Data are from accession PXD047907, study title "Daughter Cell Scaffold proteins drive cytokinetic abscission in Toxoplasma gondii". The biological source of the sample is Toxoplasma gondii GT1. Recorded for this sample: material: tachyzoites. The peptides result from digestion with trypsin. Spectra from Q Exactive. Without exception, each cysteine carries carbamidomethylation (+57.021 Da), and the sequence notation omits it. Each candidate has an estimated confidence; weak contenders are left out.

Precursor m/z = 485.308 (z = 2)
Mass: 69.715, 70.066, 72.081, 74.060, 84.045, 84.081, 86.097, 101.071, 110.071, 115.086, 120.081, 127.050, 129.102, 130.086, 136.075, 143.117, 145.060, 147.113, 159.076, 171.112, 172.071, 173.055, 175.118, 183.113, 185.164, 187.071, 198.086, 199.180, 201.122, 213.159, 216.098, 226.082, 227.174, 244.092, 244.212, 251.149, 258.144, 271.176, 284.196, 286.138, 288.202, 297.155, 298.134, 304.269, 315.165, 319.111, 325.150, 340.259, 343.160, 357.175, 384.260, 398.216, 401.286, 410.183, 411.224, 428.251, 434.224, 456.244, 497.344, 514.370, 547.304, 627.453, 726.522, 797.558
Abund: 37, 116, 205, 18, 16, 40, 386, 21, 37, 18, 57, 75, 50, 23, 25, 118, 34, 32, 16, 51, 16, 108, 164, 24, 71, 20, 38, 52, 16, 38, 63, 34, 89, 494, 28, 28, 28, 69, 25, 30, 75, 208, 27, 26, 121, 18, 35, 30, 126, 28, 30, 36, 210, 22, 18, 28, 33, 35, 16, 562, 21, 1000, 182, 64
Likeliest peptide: GDAVILILR
Confidence in the match: 99%
Formula: C44H80N12O12
Theoretical neutral mass: 968.6019 Da
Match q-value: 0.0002
Protein match: Small nuclear ribonucleoprotein Sm D2 (TGGT1_270830, S7V4D5)
Protein positions: 144-152
Peaks accounted for:
m/z 175.118: y1
m/z 288.202: y2
m/z 401.286: y3
m/z 514.370: y4
m/z 627.453: y5
m/z 726.522: y6
m/z 797.558: y7
m/z 173.055: b2
m/z 244.092: b3
m/z 343.160: b4
m/z 456.244: b5
m/z 271.176: y2-NH3
m/z 384.260: y3-NH3
m/z 497.344: y4-NH3
m/z 226.082: b3-H2O
m/z 325.150: b4-H2O
m/z 145.060: a2
m/z 216.098: a3
m/z 315.165: a4
m/z 428.251: a5
m/z 143.117: internal-AV-CO
m/z 159.076: internal-DA-CO
m/z 171.112: internal-AV
m/z 185.164: internal-VI-CO
m/z 187.071: internal-DA
m/z 199.180: internal-IL-CO
m/z 213.159: internal-VI
m/z 227.174: internal-IL
m/z 284.196: internal-AVI
m/z 286.138: internal-DAV
m/z 340.259: internal-ILI
m/z 72.081: imm(V)
m/z 86.097: imm(L/I)